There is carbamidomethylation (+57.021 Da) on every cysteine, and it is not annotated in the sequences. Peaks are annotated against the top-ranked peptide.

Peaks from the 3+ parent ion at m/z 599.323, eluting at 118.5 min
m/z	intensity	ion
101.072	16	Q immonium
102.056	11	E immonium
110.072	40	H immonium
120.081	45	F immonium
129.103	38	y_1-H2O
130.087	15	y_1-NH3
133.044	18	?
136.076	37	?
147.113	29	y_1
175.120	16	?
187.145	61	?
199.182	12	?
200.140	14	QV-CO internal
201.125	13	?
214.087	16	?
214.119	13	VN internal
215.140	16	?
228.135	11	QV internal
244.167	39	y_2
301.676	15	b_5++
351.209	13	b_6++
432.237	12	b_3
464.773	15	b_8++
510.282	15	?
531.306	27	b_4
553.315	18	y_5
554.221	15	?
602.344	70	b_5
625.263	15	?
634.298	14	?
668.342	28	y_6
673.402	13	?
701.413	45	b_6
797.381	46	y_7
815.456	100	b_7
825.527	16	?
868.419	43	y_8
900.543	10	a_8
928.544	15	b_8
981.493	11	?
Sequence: RFQVAVNLAEDTAHPK
Match confidence: high, 99%
Elemental formula: C79H126N24O24
Taxon: Homo sapiens
Precursor neutral mass: 1794.947 Da

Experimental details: The sample material stems from Homo sapiens. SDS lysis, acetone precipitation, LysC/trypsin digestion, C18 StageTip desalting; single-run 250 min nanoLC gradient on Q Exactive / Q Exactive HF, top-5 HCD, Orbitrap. The sample: material: cell line; strain: A2780. Protease: trypsin. Note that fragmentation was by HCD.